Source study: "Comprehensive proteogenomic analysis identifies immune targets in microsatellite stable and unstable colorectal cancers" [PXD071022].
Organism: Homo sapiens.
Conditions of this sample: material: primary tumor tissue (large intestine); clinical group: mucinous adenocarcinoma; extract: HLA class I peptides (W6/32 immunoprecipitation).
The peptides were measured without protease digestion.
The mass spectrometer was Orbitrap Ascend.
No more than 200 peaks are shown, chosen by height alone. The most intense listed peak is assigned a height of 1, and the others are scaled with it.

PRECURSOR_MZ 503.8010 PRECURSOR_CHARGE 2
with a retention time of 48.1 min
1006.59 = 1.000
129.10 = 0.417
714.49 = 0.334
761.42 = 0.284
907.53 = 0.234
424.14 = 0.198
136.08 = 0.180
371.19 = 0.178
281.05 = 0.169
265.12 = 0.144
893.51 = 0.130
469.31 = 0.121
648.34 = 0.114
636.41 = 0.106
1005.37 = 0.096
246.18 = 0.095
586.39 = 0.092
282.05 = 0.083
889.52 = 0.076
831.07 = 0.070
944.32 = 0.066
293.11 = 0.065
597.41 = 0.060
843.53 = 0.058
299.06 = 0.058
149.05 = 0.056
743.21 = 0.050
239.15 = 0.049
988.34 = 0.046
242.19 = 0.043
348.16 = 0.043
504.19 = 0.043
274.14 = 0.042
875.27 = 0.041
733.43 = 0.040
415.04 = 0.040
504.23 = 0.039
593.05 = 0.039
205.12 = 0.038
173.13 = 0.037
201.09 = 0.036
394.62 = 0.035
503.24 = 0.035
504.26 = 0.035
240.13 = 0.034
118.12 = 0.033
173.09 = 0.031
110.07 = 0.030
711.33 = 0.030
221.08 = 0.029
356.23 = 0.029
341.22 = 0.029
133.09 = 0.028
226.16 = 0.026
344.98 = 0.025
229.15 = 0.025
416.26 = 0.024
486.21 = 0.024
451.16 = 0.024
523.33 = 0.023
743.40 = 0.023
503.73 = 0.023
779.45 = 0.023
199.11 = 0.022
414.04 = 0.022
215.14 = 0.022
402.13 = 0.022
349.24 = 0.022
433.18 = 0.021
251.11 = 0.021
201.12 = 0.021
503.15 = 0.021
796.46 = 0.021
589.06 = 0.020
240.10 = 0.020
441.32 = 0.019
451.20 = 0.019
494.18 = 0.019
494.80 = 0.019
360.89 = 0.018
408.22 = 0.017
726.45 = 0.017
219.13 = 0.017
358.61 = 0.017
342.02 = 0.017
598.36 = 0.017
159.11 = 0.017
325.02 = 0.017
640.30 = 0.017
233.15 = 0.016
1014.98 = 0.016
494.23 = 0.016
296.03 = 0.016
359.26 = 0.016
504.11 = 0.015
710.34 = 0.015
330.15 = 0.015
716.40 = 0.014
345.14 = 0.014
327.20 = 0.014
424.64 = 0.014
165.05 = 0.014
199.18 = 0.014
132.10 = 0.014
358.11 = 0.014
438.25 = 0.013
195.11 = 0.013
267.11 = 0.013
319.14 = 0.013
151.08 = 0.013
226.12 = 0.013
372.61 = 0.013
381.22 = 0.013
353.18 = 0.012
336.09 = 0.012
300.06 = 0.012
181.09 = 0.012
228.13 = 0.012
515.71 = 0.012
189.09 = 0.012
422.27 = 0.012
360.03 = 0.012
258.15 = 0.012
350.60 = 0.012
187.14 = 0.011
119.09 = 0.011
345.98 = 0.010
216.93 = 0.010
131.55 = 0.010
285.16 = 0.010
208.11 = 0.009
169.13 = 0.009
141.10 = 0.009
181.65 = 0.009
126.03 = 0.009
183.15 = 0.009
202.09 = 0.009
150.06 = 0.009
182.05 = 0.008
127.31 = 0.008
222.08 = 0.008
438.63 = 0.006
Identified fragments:
- y2, 246.18
- y3, 359.26
- y6, 586.39
- y7, 714.49
- y8, 843.53
- y8(2+), 422.27
- b2, 293.11
- b6, 648.34
- b7, 761.42
- b8, 889.52
- y2-17, 229.15
- y7-17(2+), 349.24
- b7-18, 743.40
- a2, 265.12
- precursor-18(2+), 494.80
- precursor, 1006.59
- internal GGI, 228.13
- internal GGIL, 341.22
- internal KGGI, 356.23
- Y immonium, 136.08
First choice: YEKGGILKV 99%
Calculated monoisotopic mass: 1005.5859 Da | Mass error: +1.6 ppm | Backbone bonds with an ion: 6 of 8 | From protein: Nucleoside diphosphate phosphatase ENTPD5 (ENTPD5, O75356) | Position in protein: 344-352 | Order taken from the database: G4-I6